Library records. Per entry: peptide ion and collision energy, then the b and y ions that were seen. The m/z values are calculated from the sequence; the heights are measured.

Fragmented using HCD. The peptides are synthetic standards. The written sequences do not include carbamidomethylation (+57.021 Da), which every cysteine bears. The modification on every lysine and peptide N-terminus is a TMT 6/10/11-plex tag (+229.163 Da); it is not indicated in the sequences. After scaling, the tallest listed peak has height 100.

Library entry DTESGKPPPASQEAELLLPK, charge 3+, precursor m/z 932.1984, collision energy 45
(237.168 2) [y2²⁺]
(345.197 22) [b1]
(376.276 29) [y1]
(446.245 7) [b2]
(473.328 100) [y2]
(538.803 46) [b6²⁺]
(575.287 12) [b3]
(586.413 10) [y3]
(587.329 17) [b7²⁺]
(635.856 4) [b8²⁺]
(662.319 7) [b4]
(684.382 2) [b9²⁺]
(699.497 4) [y4]
(719.341 10) [b5]
(719.901 7) [b10²⁺]
(763.417 3) [b11²⁺]
(827.446 4) [b12²⁺]
(891.967 9) [b13²⁺]
(927.486 4) [b14²⁺]
(992.007 4) [b15²⁺]
(1076.599 13) [b6]

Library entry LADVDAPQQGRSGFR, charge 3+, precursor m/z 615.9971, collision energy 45
(175.119 40) [y1]
(322.187 3) [y2]
(340.185 2) [y6²⁺]
(343.254 28) [b1]
(379.209 8) [y3]
(404.215 2) [y7²⁺]
(414.291 18) [b2]
(466.241 17) [y4]
(468.244 2) [y8²⁺]
(516.770 14) [y9²⁺]
(529.318 100) [b3]
(552.289 46) [y10²⁺]
(609.802 1) [y11²⁺]
(628.387 19) [b4]
(659.337 5) [y12²⁺]
(679.363 2) [y6]
(743.414 91) [b5]
(752.369 2) [y14²⁺]
(807.422 2) [y7]
(814.451 17) [b6]
(935.481 1) [y8]
(1032.533 4) [y9]
(1103.570 3) [y10]

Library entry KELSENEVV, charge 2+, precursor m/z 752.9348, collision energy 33
(217.155 3) [y2]
(458.797 3) [b4²⁺]
(523.318 10) [b5²⁺]
(580.340 18) [b6²⁺]
(587.428 2) [b1]
(644.861 100) [b7²⁺]
(694.395 42) [b8²⁺]
(716.471 2) [b2]
(829.555 1) [b3]
(1045.629 2) [b5]
(1159.672 1) [b6]
(1288.715 2) [b7]

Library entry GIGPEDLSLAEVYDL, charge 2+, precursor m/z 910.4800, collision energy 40
(132.102 4) [y1]
(247.129 10) [y2]
(287.192 11) [b1]
(400.276 25) [b2]
(457.297 32) [b3]
(683.393 24) [b5]
(798.419 100) [b6]
(911.504 14) [b7]
(998.536 35) [b8]
(1111.620 9) [b9]
(1182.657 6) [b10]
(1311.699 7) [b11]

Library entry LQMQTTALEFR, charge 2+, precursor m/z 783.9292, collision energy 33
(175.119 34) [y1]
(322.187 100) [y2]
(343.254 53) [b1]
(451.230 5) [y3]
(471.313 37) [b2]
(564.314 4) [y4]
(602.353 17) [b3]
(635.351 6) [y5]
(730.412 18) [b4]
(736.399 6) [y6]
(831.460 10) [b5]
(837.446 12) [y7]
(932.507 13) [b6]
(965.505 14) [y8]
(1003.544 25) [b7]
(1096.546 20) [y9]
(1116.628 18) [b8]
(1224.604 33) [y10]
(1245.671 36) [b9]
(1392.740 8) [b10]

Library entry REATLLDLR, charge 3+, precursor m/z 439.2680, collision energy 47
(175.119 74) [y1]
(193.639 16) [b1²⁺]
(258.161 7) [b2²⁺]
(258.661 3) [y4²⁺]
(288.203 100) [y2]
(293.679 4) [b3²⁺]
(344.203 11) [b4²⁺]
(386.271 5) [b1]
(400.745 6) [b5²⁺]
(401.245 6) [y7²⁺]
(403.230 5) [y3]
(514.801 2) [b7²⁺]
(515.314 4) [b2]
(516.314 5) [y4]
(586.351 4) [b3]
(687.399 8) [b4]
(800.483 2) [b5]
(801.483 3) [y7]

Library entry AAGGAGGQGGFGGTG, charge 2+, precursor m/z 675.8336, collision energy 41
(177.087 13) [y2]
(301.207 55) [b1]
(372.244 45) [b2]
(429.266 20) [b3]
(486.287 68) [b4]
(557.324 100) [b5]
(614.346 93) [b6]
(671.367 58) [b7]
(799.426 69) [b8]
(856.447 61) [b9]
(913.469 59) [b10]

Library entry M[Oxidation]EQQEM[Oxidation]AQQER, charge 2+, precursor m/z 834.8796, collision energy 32
(175.119 86) [y1]
(304.162 14) [y2]
(377.206 29) [b1]
(432.220 14) [y3]
(506.248 29) [b2]
(560.279 14) [y4]
(631.316 29) [y5]
(634.307 14) [b3]
(762.365 100) [b4]
(778.351 29) [y6]
(891.408 29) [b5]
(1038.443 14) [b6]
(1109.480 14) [b7]
(1163.511 29) [y9]
(1237.539 14) [b8]
(1292.554 29) [y10]
(1494.640 14) [b10]

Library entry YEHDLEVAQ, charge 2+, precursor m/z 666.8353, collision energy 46
(147.076 15) [y1]
(218.114 5) [y2]
(387.685 100) [b4²⁺]
(393.234 21) [b1]
(444.227 3) [b5²⁺]
(508.748 1) [b6²⁺]
(522.276 99) [b2]
(659.335 9) [b3]
(774.362 31) [b4]
(887.446 2) [b5]
(1016.489 1) [b6]

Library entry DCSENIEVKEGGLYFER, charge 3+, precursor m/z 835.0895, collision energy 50
(175.119 100) [y1]
(226.119 8) [y3²⁺]
(304.162 11) [y2]
(345.197 80) [b1]
(451.230 9) [y3]
(505.228 40) [b2]
(592.260 34) [b3]
(614.293 8) [y4]
(721.302 58) [b4]
(727.377 5) [y5]
(767.403 2) [b9²⁺]
(784.399 3) [y6]
(831.924 2) [b10²⁺]
(835.345 98) [b5]
(841.420 25) [y7]
(948.429 19) [b6]
(970.463 7) [y8]
(1077.472 24) [b7]
(1176.540 7) [b8]